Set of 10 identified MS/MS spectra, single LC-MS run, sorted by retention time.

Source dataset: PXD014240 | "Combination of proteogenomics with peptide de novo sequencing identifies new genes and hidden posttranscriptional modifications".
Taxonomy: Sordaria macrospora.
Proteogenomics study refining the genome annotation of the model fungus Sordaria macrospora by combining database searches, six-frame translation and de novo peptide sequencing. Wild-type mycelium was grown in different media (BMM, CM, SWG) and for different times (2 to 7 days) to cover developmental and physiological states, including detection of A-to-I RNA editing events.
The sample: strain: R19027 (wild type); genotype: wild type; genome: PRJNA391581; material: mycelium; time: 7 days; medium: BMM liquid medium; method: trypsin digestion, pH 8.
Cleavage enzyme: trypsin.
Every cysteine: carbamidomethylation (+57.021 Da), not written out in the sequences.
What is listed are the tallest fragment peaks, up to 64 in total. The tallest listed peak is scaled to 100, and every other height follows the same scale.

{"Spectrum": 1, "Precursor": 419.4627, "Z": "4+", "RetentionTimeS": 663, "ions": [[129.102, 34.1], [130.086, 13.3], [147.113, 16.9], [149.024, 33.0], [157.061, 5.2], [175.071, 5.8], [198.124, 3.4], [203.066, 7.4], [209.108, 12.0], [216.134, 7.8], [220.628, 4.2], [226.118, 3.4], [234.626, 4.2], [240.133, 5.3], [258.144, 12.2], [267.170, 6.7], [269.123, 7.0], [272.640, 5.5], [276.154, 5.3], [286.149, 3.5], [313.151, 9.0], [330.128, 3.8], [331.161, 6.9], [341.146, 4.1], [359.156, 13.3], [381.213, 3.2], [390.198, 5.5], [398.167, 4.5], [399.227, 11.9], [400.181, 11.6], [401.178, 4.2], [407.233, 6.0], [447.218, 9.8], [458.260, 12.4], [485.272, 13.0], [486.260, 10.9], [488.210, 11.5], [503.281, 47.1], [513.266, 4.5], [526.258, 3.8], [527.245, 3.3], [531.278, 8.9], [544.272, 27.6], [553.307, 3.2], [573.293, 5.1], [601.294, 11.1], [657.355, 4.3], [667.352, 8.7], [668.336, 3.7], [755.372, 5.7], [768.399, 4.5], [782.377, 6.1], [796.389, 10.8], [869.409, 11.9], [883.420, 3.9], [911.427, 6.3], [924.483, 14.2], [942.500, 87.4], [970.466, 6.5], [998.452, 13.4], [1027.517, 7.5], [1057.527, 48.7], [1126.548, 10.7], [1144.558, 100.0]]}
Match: SKDSLSDERLPGNEK
Certainty: 99%
Share of listed intensity explained: 68%
Matched peaks:
1144.558: y(10)
942.500: y(8)
1057.527: y(9)
503.281: a(5)
129.102: y(1)-18
544.272: y(5)
147.113: y(1)
924.483: y(8)-18
130.086: y(1)-17
258.144: y(2)-18
400.181: b(4)-18
488.210: internal SDER
1126.548: y(10)-18
447.218: y(4)
313.151: b(3)-18
531.278: b(5)
216.134: b(2)
203.066: internal DS
269.123: internal PGN
331.161: b(3)
407.233: y(7)^2
175.071: internal DS-28
390.198: y(3)
272.640: y(5)^2
276.154: y(2)
398.167: internal PGNE
513.266: b(5)-18
657.355: y(6)
401.178: internal DER
526.258: y(5)-18
286.149: internal ER
198.124: b(2)-18
527.245: y(5)-17

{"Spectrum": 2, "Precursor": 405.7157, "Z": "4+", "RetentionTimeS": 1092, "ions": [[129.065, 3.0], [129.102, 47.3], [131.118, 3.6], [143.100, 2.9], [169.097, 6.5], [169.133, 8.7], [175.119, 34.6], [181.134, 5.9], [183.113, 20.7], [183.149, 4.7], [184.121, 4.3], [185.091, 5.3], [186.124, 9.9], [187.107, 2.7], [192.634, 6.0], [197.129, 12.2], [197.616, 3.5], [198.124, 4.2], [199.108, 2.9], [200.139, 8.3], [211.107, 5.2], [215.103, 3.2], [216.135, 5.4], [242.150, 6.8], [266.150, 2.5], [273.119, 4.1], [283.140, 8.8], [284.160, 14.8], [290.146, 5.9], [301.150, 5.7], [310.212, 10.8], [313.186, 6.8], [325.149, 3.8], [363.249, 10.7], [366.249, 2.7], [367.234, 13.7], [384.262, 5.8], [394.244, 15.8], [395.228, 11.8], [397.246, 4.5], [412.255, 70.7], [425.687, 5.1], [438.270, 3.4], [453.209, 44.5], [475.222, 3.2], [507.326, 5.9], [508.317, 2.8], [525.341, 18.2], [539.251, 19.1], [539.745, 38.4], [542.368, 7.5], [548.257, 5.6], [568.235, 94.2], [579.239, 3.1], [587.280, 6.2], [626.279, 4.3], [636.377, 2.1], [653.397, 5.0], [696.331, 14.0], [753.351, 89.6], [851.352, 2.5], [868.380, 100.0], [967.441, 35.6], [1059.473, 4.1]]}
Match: KSPVLQVDGKDYDR
Certainty: 99%
Share of listed intensity explained: 80%
Matched peaks:
868.380: y(7)
568.235: y(4)
753.351: y(6)
412.255: b(4)
453.209: y(3)
539.745: y(9)-17^2
967.441: y(8)
175.119: y(1)
539.251: y(9)-18^2
525.341: b(5)
394.244: b(4)-18
284.160: internal SPV
696.331: y(5)
197.129: internal PV
395.228: b(4)-17
310.212: internal PVL
186.124: internal GK
169.133: internal PV-28
242.150: internal LQ
313.186: b(3)
507.326: b(5)-18
290.146: y(2)
384.262: a(4)
301.150: internal DGK
548.257: y(9)^2
216.135: b(2)
185.091: internal SP
425.687: y(7)-18^2
653.397: b(6)
397.246: internal SPVL
198.124: b(2)-18
273.119: y(2)-17
438.270: internal PVLQ
215.103: internal VD
475.222: y(8)-18^2
199.108: b(2)-17
508.317: b(5)-17
187.107: internal VD-28
266.150: internal SPV-18
851.352: y(7)-17
636.377: b(6)-17

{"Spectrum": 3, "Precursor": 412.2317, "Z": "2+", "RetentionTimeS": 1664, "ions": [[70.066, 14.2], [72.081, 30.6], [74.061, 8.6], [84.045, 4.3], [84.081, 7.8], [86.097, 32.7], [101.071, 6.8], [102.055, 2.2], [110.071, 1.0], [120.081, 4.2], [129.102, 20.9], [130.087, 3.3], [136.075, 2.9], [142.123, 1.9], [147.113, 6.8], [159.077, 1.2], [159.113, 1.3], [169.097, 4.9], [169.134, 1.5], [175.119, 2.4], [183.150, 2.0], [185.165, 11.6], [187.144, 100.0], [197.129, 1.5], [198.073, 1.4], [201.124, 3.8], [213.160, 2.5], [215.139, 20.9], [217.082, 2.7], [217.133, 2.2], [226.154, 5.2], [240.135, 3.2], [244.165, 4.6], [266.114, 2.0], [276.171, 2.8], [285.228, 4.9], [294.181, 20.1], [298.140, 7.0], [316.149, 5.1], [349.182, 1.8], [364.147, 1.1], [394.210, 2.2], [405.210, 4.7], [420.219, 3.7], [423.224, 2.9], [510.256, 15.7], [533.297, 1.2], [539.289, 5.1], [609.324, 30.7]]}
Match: TLVSEFK
Certainty: 99%
Share of listed intensity explained: 81%
Matched peaks:
187.144: a(2)
86.097: L/I immonium
609.324: y(5)
72.081: V immonium
129.102: y(1)-18
215.139: b(2)
294.181: y(2)
510.256: y(4)
185.165: internal LV-28
74.061: a(1)
84.081: K-17 immonium
298.140: internal VSE-18
147.113: y(1)
316.149: internal VSE
405.210: y(3)-18
84.045: E-18 immonium
120.081: F immonium
130.087: y(1)-17
423.224: y(3)
276.171: y(2)-18
217.082: internal SE
213.160: internal LV
102.055: E immonium
197.129: b(2)-18
364.147: internal SEF

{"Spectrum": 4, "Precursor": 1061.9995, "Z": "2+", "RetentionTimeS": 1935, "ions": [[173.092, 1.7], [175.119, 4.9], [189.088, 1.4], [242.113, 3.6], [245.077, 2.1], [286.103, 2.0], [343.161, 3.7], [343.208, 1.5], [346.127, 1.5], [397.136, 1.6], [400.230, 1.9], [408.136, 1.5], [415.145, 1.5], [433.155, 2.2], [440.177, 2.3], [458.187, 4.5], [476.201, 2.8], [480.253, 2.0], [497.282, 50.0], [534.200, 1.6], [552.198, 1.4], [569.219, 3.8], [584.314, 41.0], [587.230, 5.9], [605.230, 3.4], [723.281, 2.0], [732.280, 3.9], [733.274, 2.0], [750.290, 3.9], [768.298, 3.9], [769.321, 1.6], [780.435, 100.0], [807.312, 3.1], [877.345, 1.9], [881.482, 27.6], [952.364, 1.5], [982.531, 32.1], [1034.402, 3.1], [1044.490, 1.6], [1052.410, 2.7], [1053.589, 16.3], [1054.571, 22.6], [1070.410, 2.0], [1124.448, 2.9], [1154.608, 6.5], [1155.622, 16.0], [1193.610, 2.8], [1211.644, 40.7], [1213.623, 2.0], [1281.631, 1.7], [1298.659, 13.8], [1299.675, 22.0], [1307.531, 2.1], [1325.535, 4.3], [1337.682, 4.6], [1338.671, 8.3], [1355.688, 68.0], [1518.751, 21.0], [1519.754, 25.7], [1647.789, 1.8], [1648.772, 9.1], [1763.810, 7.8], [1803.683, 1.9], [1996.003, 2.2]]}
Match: ATSTDEYGSGTATTPVSPGPAR
Certainty: 99%
Share of listed intensity explained: 78%
Matched peaks:
780.435: y(8)
1355.688: y(15)
497.282: y(5)
584.314: y(6)
1211.644: y(13)
982.531: y(10)
881.482: y(9)
1519.754: y(16)+i
1518.751: y(16)
1298.659: y(14)
1338.671: y(15)-17
1154.608: y(12)
587.230: b(6)-18
175.119: y(1)
1337.682: y(15)-18
458.187: b(5)-18
1325.535: b(14)-18
750.290: b(7)-18
768.298: b(7)
343.161: b(4)-18
242.113: b(3)-18
807.312: b(8)-18
1193.610: y(13)-18
476.201: b(5)
1052.410: b(11)-18
433.155: internal STDE
245.077: internal DE
480.253: y(5)-17
1070.410: b(11)
400.230: y(4)
1647.789: y(17)
173.092: b(2)
1281.631: y(14)-17
346.127: internal TDE
343.208: y(3)
408.136: internal DEY
189.088: internal TS

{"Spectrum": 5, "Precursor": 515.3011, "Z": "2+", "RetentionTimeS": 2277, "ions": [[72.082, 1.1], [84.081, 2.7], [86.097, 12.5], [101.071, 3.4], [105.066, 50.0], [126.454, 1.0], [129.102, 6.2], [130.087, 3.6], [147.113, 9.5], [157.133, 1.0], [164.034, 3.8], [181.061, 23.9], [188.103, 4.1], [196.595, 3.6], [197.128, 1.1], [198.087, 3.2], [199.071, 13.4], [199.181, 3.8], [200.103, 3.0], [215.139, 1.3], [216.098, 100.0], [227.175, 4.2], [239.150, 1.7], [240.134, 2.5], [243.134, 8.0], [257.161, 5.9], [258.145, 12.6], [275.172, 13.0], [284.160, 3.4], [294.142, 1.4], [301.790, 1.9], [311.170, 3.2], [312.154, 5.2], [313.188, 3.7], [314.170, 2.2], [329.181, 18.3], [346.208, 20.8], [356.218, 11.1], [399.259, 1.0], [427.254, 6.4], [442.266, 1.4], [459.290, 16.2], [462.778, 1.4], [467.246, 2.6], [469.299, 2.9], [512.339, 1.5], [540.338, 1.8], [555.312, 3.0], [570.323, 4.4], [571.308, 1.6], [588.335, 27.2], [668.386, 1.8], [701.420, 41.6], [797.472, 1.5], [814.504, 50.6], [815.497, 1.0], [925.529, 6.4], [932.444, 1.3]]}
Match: SQLLELAQK
Certainty: 99%
Share of listed intensity explained: 80%
Matched peaks:
216.098: b(2)
814.504: y(7)
701.420: y(6)
588.335: y(5)
346.208: y(3)
329.181: b(3)
459.290: y(4)
199.071: b(2)-17
275.172: y(2)
258.145: y(2)-17
86.097: L/I immonium
356.218: internal LLE
147.113: y(1)
243.134: internal LE
925.529: y(8)-17
427.254: internal LELA
129.102: y(1)-18
257.161: y(2)-18
312.154: b(3)-17
570.323: y(5)-18
227.175: internal LL
188.103: a(2)
199.181: internal LL-28
313.188: internal LAQ
130.087: y(1)-17
101.071: Q immonium
311.170: b(3)-18
198.087: b(2)-18
200.103: internal AQ
469.299: internal LLEL
84.081: K-17 immonium
314.170: internal ELA
571.308: b(5)
797.472: y(7)-17
462.778: y(8)-18^2
442.266: b(4)
215.139: internal LE-28

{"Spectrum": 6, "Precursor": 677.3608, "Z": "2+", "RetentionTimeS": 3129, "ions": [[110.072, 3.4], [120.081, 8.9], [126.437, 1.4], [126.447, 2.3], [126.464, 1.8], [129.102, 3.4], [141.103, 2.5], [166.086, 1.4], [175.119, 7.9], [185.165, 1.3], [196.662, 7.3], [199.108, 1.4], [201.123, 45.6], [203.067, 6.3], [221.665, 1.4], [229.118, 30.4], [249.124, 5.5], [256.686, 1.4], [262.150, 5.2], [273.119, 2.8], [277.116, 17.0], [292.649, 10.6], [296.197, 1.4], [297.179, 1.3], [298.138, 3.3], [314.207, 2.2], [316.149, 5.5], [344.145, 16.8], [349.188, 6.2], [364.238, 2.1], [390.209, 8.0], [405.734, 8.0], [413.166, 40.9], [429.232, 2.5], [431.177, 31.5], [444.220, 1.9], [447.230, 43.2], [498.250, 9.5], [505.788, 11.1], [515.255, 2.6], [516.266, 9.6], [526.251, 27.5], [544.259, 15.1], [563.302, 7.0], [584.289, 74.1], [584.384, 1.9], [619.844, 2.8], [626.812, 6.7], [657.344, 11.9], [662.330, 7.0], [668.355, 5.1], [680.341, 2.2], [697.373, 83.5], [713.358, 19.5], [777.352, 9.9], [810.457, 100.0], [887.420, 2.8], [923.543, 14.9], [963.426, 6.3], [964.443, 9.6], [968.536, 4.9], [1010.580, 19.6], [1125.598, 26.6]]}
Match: DLDSIILHGGASR
Certainty: 99%
Share of listed intensity explained: 82%
Matched peaks:
810.457: y(8)
697.373: y(7)
584.289: y(6)
201.123: a(2)
447.230: y(5)
413.166: b(4)-18
431.177: b(4)
229.118: b(2)
526.251: b(5)-18
1125.598: y(11)
1010.580: y(10)
344.145: b(3)
544.259: b(5)
923.543: y(9)
657.344: b(6)
505.788: y(10)^2
292.649: y(6)^2
516.266: a(5)
390.209: y(4)
405.734: y(8)^2
175.119: y(1)
563.302: y(11)^2
203.067: internal DS
349.188: y(7)^2
316.149: a(3)
262.150: y(2)
668.355: p-18^2
110.072: H immonium
619.844: y(12)^2
273.119: internal GGAS
429.232: internal LDSI
680.341: y(7)-17
314.207: internal SII
296.197: internal SII-18

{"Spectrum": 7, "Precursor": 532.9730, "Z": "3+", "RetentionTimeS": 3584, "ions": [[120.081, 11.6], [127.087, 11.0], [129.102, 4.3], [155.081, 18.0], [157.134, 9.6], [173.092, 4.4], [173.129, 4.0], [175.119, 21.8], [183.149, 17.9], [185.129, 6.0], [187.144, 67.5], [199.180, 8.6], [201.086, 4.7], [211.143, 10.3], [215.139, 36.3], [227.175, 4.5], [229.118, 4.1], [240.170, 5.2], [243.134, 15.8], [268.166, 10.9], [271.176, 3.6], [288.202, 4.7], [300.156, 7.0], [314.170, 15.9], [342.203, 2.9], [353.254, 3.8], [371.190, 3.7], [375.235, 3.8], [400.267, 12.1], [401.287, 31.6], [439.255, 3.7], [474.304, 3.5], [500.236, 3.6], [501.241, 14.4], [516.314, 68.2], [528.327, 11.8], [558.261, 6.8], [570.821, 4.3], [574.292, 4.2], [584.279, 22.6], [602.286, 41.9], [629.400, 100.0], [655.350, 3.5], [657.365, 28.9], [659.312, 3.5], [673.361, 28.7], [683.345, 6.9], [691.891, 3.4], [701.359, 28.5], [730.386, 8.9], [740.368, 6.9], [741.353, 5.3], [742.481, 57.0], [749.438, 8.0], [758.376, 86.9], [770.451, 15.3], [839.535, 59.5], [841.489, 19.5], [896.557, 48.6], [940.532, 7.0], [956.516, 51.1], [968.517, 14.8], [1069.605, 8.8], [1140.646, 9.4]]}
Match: QRSETVGPLIDILR
Certainty: 99%
Share of listed intensity explained: 65%
Matched peaks:
629.400: y(5)
758.376: b(7)
516.314: y(4)
839.535: y(7)
742.481: y(6)
896.557: y(8)
602.286: b(5)
401.287: y(3)
673.361: a(6)
701.359: b(6)
584.279: b(5)-18
175.119: y(1)
155.081: internal GP
183.149: internal PL-28
968.517: b(9)
501.241: b(4)
127.087: internal GP-28
268.166: internal GPL
211.143: internal PL
730.386: a(7)
199.180: internal LI-28
683.345: b(6)-18
740.368: b(7)-18
741.353: b(7)-17
288.202: y(2)
227.175: internal LI
574.292: a(5)
229.118: internal ID
439.255: internal PLID
271.176: y(2)-17
342.203: internal LID

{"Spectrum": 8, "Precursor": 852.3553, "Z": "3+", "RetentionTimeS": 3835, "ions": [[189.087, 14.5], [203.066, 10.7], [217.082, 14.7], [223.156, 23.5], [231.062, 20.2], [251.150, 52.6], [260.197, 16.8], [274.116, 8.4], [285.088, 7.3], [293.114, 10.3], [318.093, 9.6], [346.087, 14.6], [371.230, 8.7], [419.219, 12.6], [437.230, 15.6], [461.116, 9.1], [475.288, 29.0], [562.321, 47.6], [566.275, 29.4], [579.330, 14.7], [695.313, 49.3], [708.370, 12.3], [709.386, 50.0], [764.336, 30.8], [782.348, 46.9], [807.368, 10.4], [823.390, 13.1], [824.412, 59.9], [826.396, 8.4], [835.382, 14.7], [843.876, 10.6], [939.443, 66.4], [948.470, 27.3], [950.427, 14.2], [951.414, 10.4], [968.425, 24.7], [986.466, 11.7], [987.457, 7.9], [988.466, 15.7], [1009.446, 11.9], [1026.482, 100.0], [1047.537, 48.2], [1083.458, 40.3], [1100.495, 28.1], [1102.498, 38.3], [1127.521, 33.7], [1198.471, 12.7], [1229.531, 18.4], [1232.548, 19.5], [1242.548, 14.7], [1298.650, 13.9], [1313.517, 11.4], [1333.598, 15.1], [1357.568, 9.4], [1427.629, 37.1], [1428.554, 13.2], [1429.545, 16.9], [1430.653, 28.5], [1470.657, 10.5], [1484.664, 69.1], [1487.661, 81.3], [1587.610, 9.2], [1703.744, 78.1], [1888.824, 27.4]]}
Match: HLWEESWDDDDTSDDFSSQLK
Certainty: 99%
Share of listed intensity explained: 56%
Matched peaks:
1026.482: y(9)
939.443: y(8)
824.412: y(7)
251.150: b(2)
709.386: y(6)
695.313: b(5)
562.321: y(5)
782.348: b(6)
1083.458: b(8)
1127.521: y(10)
764.336: b(6)-18
566.275: b(4)
475.288: y(4)
968.425: b(7)
223.156: a(2)
231.062: internal DD
260.197: y(2)
437.230: b(3)
217.082: internal ES
1242.548: y(11)
346.087: internal DDD
189.087: internal TS
950.427: b(7)-18
1198.471: b(9)
419.219: b(3)-18
1009.446: y(9)-17
1313.517: b(10)
203.066: internal SD
318.093: internal SDD
1357.568: y(12)
1587.610: y(14)
461.116: internal DDDD
371.230: y(3)-17
274.116: internal SW

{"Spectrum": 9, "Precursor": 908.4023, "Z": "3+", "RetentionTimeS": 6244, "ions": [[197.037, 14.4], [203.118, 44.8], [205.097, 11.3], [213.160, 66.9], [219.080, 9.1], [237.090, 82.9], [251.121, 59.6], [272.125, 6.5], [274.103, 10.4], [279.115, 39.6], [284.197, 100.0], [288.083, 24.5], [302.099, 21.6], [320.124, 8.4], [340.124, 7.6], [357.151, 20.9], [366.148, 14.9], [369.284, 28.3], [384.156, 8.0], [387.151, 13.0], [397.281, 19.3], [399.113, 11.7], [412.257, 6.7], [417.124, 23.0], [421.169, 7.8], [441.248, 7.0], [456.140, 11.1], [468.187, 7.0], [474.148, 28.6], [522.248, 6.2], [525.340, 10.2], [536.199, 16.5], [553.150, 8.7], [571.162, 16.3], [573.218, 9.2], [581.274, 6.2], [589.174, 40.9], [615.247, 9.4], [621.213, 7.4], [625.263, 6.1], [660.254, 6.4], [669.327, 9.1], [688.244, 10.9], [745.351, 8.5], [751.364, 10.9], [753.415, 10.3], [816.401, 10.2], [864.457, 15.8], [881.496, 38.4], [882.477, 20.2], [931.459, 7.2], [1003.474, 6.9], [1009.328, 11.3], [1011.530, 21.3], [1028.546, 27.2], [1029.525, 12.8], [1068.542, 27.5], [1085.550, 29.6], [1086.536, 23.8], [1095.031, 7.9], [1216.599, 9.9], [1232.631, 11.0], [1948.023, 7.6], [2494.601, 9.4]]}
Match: IVAIQNNQFGFTDGFDGEDGDVFMS
Certainty: 90%
Share of listed intensity explained: 53%
Matched peaks:
284.197: b(3)
237.090: y(2)
213.160: b(2)
881.496: b(8)
369.284: a(4)
1068.542: b(10)-17
1028.546: b(9)
288.083: internal DGD
417.124: internal DGED
302.099: internal DGE
1011.530: b(9)-17
357.151: internal QNN
397.281: b(4)
864.457: b(8)-17
366.148: y(3)-18
387.151: internal DGDV
1232.631: b(11)
274.103: internal TDG
753.415: b(7)
525.340: b(5)
219.080: y(2)-18
320.124: internal DGF
384.156: y(3)
421.169: internal GFTD
412.257: internal VAIQ
272.125: internal GDV

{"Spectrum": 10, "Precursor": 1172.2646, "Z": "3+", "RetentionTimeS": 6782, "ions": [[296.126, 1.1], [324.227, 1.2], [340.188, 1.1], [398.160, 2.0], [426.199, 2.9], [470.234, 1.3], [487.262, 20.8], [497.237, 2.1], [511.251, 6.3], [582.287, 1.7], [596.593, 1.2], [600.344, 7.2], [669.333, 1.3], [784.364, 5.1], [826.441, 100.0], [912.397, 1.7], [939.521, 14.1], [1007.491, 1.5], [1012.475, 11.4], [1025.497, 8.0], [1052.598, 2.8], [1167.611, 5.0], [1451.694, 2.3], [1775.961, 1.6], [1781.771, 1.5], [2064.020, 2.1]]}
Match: AVDASAPEGNLPESLPLLTDEDLDLLPELPQSR
Certainty: 90%
Share of listed intensity explained: 83%
Matched peaks:
826.441: y(7)
487.262: y(4)
939.521: y(8)
1025.497: b(11)
600.344: y(5)
511.251: internal PEGNL
426.199: b(5)-18
1052.598: y(9)
1451.694: b(15)
497.237: b(6)-18
912.397: b(10)
1007.491: b(11)-18
470.234: y(4)-17
324.227: internal LPL